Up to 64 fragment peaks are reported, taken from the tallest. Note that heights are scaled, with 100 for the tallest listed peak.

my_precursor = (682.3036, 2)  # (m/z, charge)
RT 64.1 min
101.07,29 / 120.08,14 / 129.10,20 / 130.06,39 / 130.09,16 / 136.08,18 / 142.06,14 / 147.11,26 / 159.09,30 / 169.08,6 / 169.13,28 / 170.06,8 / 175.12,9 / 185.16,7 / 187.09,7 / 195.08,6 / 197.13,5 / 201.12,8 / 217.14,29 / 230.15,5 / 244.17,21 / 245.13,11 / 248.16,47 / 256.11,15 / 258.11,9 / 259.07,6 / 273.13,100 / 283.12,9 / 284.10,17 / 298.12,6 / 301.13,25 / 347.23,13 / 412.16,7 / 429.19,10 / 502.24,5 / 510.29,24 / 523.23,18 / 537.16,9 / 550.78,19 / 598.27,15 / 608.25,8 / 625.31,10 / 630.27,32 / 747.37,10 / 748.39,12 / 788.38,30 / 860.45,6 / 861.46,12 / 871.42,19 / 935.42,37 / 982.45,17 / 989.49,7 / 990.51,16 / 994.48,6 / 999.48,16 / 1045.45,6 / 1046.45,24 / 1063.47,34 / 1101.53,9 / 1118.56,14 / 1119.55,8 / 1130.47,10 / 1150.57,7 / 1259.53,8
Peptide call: NWQM(+15.99)YDYVTK, high
Formula: C62H86N14O19S | Monoisotopic mass: 1362.5914 Da | Measured neutral mass: 1362.593 Da | Residues the ladder does not order: N1-W2, Y5-D6
Fragment matches: {"imm. Q": 101.07, "y1-H2O": 129.10, "y1-NH3": 130.09, "imm. Y": 136.08, "y1": 147.11, "imm. W": 159.09, "int VT": 201.12, "y2-H2O": 230.15, "y2": 248.16, "a2": 273.13, "b2-H2O": 283.12, "b2-NH3": 284.10, "b2": 301.13, "y3": 347.23, "b3-NH3": 412.16, "b3": 429.19, "y4": 510.29, "y8-H2O²⁺": 523.23, "y6": 788.38, "y7-CH4SO": 871.42, "y7": 935.42, "y8-CH4SO": 999.48, "y8-NH3": 1046.45, "y8": 1063.47}

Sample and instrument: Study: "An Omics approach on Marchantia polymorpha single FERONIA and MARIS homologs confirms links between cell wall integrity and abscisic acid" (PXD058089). Sampled organism(s): Marchantia polymorpha. Proteins were subjected to digestion with trypsin. For these measurements the instrument was Q Exactive Plus and fragmentation was done by HCD.